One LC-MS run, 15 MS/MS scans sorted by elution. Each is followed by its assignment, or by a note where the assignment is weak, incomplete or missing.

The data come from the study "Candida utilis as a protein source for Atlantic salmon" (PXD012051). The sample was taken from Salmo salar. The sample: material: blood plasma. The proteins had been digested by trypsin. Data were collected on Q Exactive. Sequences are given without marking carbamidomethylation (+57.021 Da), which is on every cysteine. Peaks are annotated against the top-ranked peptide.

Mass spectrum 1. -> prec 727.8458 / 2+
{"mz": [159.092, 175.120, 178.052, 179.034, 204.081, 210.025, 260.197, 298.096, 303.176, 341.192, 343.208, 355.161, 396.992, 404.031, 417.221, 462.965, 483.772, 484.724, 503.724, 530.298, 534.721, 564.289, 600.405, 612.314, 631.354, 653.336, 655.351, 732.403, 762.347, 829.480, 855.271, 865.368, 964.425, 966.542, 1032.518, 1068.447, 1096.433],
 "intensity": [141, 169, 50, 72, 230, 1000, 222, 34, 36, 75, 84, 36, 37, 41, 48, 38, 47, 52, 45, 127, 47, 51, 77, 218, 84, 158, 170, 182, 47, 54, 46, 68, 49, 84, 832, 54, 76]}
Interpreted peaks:
mz,ion
204.081,a2
260.197,y2
483.772,y9^2
600.405,y6
612.314,y11^2
829.480,y8
966.542,y9
1096.433,b10
Top hit: CAPCHNN(+0.98)GLAVLK, 90% / CAPCHN(+0.98)NGLAVLK, 10%
PTMs: deamidation on N7 | Monoisotopic mass: 1453.6806 Da | Error: -2.4 ppm

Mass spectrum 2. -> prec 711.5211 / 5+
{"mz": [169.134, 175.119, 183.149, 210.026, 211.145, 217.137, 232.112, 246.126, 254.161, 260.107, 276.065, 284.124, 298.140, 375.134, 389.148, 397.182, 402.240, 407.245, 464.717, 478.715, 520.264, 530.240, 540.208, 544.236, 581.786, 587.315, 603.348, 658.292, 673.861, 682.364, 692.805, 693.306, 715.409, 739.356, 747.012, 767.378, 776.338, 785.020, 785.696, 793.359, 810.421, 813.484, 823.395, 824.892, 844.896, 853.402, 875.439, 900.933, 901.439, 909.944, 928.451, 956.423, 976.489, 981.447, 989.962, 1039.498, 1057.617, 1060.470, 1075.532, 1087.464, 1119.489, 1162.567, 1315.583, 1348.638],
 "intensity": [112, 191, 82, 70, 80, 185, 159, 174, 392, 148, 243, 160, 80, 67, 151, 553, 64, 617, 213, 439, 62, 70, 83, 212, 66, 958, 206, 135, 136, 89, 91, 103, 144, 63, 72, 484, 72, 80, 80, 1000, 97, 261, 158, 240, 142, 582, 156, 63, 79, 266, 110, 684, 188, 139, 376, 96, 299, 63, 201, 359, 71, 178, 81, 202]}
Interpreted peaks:
mz,ion
175.119,y1
232.112,internal CV-CO
254.161,b2
260.107,internal CV
276.065,internal DC
375.134,internal DCV
389.148,internal LDC
397.182,b7^2
478.715,b8^2
520.264,b4
544.236,b9^2
581.786,y9^2
587.315,y5
658.292,b11^2
715.409,y6
767.378,y13^2
776.338,b7-NH3
785.020,y20^3
793.359,b7
824.892,y14^2
844.896,y15-NH3^2
853.402,y15^2
875.439,y7
900.933,y16-H2O^2
901.439,y16-NH3^2
909.944,y16^2
956.423,b8
976.489,y8
981.447,y17-NH3^2
989.962,y17^2
1039.498,y18^2
1087.464,b9
1162.567,y9
1315.583,b11
1348.638,y11
Top hit: RPHETGDYMLDCVCLGN(+0.98)GKGEWTCKPVSER selected as M+1, 90%
PTMs: deamidation on N17 | Monoisotopic mass: 3551.5690 Da

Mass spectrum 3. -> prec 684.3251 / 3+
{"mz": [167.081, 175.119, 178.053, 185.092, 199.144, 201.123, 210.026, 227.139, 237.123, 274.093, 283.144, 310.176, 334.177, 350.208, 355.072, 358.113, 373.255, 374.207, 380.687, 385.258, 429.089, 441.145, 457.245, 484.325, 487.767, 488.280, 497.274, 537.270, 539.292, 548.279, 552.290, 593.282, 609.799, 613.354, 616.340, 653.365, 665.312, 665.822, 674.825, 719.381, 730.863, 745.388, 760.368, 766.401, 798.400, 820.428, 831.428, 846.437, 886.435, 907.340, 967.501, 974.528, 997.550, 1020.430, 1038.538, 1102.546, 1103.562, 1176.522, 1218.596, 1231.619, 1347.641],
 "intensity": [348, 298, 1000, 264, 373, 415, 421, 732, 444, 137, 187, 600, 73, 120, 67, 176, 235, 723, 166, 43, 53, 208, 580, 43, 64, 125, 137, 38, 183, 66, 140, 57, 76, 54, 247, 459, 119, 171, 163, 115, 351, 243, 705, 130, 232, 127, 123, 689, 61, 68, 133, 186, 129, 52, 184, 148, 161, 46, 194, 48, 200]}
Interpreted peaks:
mz,ion
175.119,y1
373.255,y3
487.767,y8^2
488.280,y4
552.290,y9^2
609.799,y10^2
616.340,y5
665.312,y11-H2O^2
730.863,y12^2
745.388,y6
846.437,y7
886.435,y15-H2O^2
974.528,y8
1103.562,y9
1218.596,y10
1347.641,y11
Top hit: EMESLLEDEKTEQDVVR selected as M+1, 99%
PTMs: none | Monoisotopic mass: 2048.9572 Da

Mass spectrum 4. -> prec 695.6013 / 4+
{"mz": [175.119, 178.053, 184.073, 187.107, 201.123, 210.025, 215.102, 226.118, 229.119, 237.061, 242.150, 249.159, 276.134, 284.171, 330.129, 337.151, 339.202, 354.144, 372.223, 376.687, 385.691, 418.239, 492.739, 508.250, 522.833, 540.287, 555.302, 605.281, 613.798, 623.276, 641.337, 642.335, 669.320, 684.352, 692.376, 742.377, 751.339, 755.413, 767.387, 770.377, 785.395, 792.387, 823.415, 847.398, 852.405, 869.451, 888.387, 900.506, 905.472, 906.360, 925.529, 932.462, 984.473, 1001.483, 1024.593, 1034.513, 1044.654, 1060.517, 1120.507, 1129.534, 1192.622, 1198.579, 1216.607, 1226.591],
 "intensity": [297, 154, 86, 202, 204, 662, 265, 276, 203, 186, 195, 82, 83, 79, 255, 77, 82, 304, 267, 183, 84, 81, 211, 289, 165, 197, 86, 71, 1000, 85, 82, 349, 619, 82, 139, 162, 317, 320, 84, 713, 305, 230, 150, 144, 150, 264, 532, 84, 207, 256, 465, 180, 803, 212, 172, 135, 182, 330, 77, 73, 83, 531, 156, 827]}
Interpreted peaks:
mz,ion
175.119,y1
187.107,internal VD-CO
201.123,internal EV-CO
215.102,internal VD
226.118,internal QP
229.119,internal EV
242.150,internal LQ
330.129,internal DVD
339.202,internal LQP
376.687,b7-H2O^2
385.691,b7^2
492.739,b9^2
508.250,y4
540.287,b5
605.281,y10-NH3^2
613.798,y10^2
623.276,y5
641.337,b6
642.335,b6 M+1
669.320,y11-NH3^2
751.339,y6
770.377,b7
823.415,y21^3
869.451,b8
888.387,y7
984.473,b9
1001.483,y8
1060.517,y18-H2O^2
1129.534,y9
1198.579,b11
1226.591,y10
Top hit: RPGTQTEVDVDLLQPQIHQDAFDR selected as M+1, 98%
PTMs: none | Monoisotopic mass: 2777.3733 Da

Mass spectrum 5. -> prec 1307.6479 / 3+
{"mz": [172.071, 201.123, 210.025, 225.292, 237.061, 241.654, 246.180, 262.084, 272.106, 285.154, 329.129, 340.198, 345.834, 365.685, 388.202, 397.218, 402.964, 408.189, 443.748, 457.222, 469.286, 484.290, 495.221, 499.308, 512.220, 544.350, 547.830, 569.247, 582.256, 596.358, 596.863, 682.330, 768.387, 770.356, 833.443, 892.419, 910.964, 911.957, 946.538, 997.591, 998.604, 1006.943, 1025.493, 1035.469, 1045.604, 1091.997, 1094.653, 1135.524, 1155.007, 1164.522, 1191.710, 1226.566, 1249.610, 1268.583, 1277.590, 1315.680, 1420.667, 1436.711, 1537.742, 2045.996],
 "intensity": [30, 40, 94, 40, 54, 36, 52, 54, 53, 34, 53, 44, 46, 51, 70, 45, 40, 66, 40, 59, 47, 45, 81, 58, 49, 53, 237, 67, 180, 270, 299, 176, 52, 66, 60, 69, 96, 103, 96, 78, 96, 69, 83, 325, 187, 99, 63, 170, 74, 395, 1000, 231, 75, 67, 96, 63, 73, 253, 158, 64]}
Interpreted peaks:
mz,ion
201.123,b2
246.180,y2
285.154,internal QGV
329.129,internal PAC
457.222,internal PACK
499.308,y9^2
544.350,y5
547.830,y10^2
596.358,y11^2
596.863,y11^2 M+1
682.330,internal PACKPQ
997.591,y9
1094.653,y10
1191.710,y11
Top hit: TVTCNDGEWQTPLPACKPQGVICDPPPKVENAIVK selected as M+2, 55%

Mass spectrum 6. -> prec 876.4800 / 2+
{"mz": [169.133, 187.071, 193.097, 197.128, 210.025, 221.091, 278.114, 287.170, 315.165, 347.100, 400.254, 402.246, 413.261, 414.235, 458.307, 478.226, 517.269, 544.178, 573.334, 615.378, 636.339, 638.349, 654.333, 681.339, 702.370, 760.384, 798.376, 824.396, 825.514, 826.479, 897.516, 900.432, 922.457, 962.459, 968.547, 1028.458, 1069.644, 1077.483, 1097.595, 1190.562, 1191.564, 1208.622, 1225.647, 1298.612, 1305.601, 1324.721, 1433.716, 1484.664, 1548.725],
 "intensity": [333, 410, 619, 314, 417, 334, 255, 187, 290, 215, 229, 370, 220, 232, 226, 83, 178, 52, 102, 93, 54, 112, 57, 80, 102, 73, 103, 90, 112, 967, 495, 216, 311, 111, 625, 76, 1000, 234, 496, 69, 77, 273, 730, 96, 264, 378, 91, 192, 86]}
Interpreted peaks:
mz,ion
287.170,a4
315.165,b4
402.246,y3
517.269,y4
638.349,b7-NH3
826.479,y7
897.516,y8
968.547,y9
1097.595,y10
1208.622,y11-NH3
1225.647,y11
1324.721,y12
Top hit: IGSGLVQEAAPLVDK(+27.99)AR, 90%
PTMs: formylation on K15 | Monoisotopic mass: 1750.9577 Da | Error: -7.0 ppm

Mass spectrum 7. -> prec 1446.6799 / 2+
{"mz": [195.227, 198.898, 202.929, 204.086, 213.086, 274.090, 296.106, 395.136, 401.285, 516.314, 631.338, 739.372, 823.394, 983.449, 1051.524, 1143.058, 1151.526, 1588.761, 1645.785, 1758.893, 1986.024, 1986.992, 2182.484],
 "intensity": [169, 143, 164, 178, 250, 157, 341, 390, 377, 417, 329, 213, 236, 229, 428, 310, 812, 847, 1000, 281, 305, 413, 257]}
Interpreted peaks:
mz,ion
213.086,internal PD
296.106,a2
395.136,b3
401.285,y3
516.314,y4
631.338,y5
823.394,y14^2
1143.058,y21^2
1151.526,y9
1588.761,y13
1645.785,y14
1758.893,y15
1986.024,y18
Top hit: CYAPDIAN(+0.98)GAVIGPPKDNYNEDDILR selected as M+1, 90%
PTMs: deamidation on N8 | Monoisotopic mass: 2890.3443 Da

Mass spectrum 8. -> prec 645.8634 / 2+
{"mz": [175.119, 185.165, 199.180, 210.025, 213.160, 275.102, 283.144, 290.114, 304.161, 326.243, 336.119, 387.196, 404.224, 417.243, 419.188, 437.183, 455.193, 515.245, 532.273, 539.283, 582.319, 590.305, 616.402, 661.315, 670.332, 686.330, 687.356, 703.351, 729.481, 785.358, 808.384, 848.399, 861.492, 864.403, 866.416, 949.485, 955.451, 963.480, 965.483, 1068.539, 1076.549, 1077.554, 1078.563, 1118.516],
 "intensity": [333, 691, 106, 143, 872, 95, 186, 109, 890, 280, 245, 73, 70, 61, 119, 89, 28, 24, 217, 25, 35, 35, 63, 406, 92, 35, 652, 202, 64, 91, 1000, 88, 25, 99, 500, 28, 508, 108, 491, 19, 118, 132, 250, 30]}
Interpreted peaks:
mz,ion
175.119,y1
185.165,a2
213.160,b2
326.243,b3
387.196,y3-NH3
404.224,y3
590.305,y4
686.330,y5-NH3
703.351,y5
848.399,y6-H2O
866.416,y6
965.483,y7
1078.563,y8
Top hit: VLIVYP(+15.99)WTQR, 55% / VLIVYPW(+15.99)TQR, 10%

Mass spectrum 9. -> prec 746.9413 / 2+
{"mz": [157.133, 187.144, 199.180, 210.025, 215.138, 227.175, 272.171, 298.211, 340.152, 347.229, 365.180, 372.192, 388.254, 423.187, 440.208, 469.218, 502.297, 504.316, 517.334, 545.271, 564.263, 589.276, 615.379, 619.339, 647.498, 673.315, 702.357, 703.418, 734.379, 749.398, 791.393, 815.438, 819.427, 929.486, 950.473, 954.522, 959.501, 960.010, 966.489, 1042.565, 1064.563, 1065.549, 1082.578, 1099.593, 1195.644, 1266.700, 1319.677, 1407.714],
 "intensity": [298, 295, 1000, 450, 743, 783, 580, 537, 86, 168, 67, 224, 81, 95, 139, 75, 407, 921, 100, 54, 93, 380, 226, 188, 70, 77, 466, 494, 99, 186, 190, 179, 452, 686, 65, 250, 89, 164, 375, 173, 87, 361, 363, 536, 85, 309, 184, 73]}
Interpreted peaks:
mz,ion
199.180,a2
227.175,b2
298.211,b3
388.254,y3
502.297,y4
615.379,y5
619.339,b6-NH3
954.522,y8
1064.563,y9-H2O
1065.549,y9-NH3
1082.578,y9
1266.700,y11
Top hit: IIAIQN(-17.03)EILNLQK, 70%

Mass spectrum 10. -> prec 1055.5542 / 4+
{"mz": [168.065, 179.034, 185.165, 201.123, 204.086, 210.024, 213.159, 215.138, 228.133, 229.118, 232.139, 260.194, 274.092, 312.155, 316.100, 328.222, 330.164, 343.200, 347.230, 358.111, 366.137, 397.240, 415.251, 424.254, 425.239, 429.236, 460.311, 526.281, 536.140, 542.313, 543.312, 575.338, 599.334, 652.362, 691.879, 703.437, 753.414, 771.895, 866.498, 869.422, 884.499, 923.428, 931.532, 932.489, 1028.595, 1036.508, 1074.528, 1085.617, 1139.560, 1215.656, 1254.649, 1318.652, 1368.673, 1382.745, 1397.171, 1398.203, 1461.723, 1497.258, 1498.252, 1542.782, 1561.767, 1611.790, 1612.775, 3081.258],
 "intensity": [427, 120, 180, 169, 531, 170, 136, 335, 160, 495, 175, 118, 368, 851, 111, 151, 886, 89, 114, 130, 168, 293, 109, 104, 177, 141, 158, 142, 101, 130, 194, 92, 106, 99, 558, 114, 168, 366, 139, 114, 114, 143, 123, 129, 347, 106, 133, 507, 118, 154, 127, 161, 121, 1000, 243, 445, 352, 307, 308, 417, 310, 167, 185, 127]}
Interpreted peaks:
mz,ion
185.165,internal IV-CO
201.123,a2
213.159,internal IV
215.138,internal TI
228.133,internal VQ
229.118,b2
260.194,y2
312.155,b3-H2O
328.222,internal TLL
330.164,b3
347.230,y3
425.239,b4-H2O
429.236,y12^3
460.311,y4
542.313,b5
543.312,y10^2
575.338,y5
652.362,b6-H2O
691.879,y13^2
703.437,y6
753.414,b7-H2O
771.895,y14^2
866.498,b8-H2O
884.499,b8
931.532,y8
1028.595,y9
1074.528,y30^3
1085.617,y10
1368.673,y25^2
1382.745,y13
1461.723,y27^2
1497.258,y28^2
1542.782,y14
1561.767,y29^2
Top hit: IDTIVQTLLVEAEGTQETVSHNALLCPAEGPVEKDISLK selected as M+1, 95%
PTMs: only the fixed ones | Monoisotopic mass: 4217.1777 Da

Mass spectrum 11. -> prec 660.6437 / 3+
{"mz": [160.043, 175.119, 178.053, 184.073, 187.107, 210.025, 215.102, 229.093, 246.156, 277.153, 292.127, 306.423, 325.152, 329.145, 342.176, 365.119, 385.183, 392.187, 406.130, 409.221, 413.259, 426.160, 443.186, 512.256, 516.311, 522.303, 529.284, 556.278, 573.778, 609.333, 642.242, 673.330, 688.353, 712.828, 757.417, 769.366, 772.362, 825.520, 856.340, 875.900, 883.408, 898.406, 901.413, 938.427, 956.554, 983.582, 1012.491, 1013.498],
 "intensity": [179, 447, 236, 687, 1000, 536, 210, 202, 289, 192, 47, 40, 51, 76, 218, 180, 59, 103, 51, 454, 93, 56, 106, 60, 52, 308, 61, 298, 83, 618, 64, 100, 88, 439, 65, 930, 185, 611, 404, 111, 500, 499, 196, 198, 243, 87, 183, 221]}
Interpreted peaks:
mz,ion
175.119,y1
187.107,a2
215.102,b2
229.093,internal NN
246.156,y2
277.153,internal IY
329.145,b3
342.176,internal NNI
385.183,y6^2
392.187,y3-NH3
409.221,y3
426.160,b4-NH3
443.186,b4
522.303,y4
556.278,b5
609.333,y5
712.828,y11^2
769.366,y6
856.340,b7
883.408,y14^2
898.406,y7
Top hit: DVNNIYDILECSLYAR with a sodium ion in place of a proton (+21.982 Da) (unlocalised), 90%

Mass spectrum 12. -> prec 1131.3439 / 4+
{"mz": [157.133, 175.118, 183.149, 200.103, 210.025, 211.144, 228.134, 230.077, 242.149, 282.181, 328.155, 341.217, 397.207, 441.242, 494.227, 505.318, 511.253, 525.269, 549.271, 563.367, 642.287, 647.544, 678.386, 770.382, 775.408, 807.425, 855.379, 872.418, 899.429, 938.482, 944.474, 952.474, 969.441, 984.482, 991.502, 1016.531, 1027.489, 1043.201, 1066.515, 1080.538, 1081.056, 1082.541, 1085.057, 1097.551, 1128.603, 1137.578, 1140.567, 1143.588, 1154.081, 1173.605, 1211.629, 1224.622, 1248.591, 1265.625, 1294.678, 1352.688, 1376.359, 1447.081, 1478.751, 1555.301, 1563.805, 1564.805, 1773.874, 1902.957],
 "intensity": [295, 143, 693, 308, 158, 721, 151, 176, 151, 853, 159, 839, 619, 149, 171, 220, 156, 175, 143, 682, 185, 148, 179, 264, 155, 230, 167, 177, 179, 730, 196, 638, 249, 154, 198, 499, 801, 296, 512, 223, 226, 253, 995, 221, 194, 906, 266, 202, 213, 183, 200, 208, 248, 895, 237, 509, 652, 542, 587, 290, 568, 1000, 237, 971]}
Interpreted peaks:
mz,ion
157.133,a2
282.181,b3
397.207,internal PLAD
441.242,internal QAQL
511.253,internal PLADN
525.269,internal PLAEN
563.367,y4
642.287,internal PLADNM
678.386,y5
807.425,y6
938.482,y7
1016.531,b19-H2O^2
1066.515,y8
1080.538,b20-H2O^2
1081.056,b20-NH3^2
1128.603,b31^3
1137.578,y9
1248.591,y10-NH3
1265.625,y10
1478.751,y12
1555.301,y27-NH3^2
1563.805,y27^2
1902.957,y16
Top hit: LAPLADNMQAQLKPLAENMQAQLKPLVDNVQAQMEDLFRK selected as M+2, 80% / LAPLADN(+0.98)MQAQLKPLAENMQAQLKPLVDNVQAQMEDLFRK selected as M+1, 5%

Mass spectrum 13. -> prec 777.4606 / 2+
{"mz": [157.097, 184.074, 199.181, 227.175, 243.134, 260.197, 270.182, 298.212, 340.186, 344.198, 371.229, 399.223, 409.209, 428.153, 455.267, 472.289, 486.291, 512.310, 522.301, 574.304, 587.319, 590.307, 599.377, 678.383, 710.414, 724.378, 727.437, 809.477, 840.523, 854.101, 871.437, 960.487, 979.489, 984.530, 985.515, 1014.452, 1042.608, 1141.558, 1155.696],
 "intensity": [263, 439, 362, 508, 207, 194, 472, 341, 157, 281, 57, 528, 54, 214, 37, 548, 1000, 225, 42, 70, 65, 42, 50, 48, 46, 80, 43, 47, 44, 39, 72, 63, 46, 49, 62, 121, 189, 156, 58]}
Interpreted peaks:
mz,ion
157.097,b1
243.134,internal LE
260.197,y2
270.182,b2
340.186,internal IPE
371.229,a3
399.223,b3
486.291,y4
512.310,b4
599.377,y5
710.414,y6-NH3
727.437,y6
809.477,b7-H2O
840.523,y7
1042.608,y9
1155.696,y10
Top hit: (+43.01)-LLEITTLQIPEIK, 90%
PTMs: carbamylation on the N-terminus | Monoisotopic mass: 1552.9076 Da | Error: -0.6 ppm

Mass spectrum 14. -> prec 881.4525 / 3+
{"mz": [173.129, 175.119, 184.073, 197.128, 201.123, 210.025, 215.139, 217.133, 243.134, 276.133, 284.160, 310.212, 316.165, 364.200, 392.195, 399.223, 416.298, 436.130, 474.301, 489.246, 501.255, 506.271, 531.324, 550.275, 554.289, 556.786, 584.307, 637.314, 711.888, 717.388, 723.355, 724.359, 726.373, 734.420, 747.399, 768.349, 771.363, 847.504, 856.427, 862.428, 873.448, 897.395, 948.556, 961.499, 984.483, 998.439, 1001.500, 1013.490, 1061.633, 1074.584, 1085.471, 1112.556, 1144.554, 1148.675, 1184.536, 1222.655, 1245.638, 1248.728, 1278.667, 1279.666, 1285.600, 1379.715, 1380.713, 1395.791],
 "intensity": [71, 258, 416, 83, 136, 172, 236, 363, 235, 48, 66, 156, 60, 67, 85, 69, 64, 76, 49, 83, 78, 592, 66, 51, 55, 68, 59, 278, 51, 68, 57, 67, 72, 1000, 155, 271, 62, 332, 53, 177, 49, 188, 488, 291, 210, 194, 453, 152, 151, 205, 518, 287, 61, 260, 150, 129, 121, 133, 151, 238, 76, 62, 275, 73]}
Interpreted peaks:
mz,ion
175.119,y1
215.139,a2
243.134,b2
392.195,y3-NH3
399.223,b4
489.246,y4-NH3
506.271,y4
584.307,b6
637.314,y5
862.428,y15-NH3^2
1013.490,b10
1112.556,b11
Top hit: LEVGGQDVTNVLLTVSTEM(+15.99)MPSFR selected as M+3, 85%
PTMs: oxidation on M19 | Monoisotopic mass: 2638.2982 Da

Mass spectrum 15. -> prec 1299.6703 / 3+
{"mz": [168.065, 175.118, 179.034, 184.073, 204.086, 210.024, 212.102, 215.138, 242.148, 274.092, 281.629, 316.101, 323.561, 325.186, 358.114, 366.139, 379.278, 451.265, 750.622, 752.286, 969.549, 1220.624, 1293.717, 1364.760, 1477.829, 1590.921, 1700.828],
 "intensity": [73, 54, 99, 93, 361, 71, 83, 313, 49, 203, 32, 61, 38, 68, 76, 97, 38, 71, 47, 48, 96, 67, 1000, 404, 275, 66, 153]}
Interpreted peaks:
mz,ion
175.118,y1
212.102,internal PN
242.148,internal LQ
325.186,internal PNI
451.265,y3
1293.717,y10
1364.760,y11
1477.829,y12
1590.921,y13
Top hit: ALKNLDGLLQMPYGCGEQNMALLAPNIYILEYLR selected as M+2, 45% / ALKNLDGLLQMPYGCGEQN(+0.98)MALLAPNIYILEYLR selected as M+1, 5% / ALKN(+0.98)LDGLLQMPYGCGEQNMALLAPNIYILEYLR selected as M+1, 5%